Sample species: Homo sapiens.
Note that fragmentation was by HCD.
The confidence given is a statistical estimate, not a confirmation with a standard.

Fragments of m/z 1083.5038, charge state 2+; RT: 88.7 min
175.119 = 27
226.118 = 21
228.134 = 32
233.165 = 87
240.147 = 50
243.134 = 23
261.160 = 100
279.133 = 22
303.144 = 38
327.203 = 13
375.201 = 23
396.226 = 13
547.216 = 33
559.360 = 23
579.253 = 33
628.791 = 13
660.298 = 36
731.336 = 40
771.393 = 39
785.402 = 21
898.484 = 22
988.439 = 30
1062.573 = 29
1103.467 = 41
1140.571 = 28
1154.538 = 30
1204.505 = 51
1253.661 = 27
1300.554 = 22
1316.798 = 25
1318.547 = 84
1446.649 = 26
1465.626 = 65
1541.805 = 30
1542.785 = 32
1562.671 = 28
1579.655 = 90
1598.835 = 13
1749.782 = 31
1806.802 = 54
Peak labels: 228.134 internal LN; 233.165 a2; 243.134 internal LE; 261.160 b2; 303.144 y2; 327.203 internal VGGL; 375.201 internal LNF; 547.216 y4; 660.298 y5; 731.336 y6; 988.439 y8; 1103.467 y9; 1204.505 y10; 1300.554 y11-H2O; 1318.547 y11; 1465.626 y12; 1579.655 y13; 1749.782 y15; 1806.802 y16
Peptide: LFVGGLNFNTDEQALEDHF
Chance of being right: 99%
Calculated mass: 2165.0065 Da
Precursor mass error: -6.2 ppm
Protein match: RNA-binding protein 3 (RBM3, P98179)
Protein positions: 8-26
Measured neutral mass: 2164.993 Da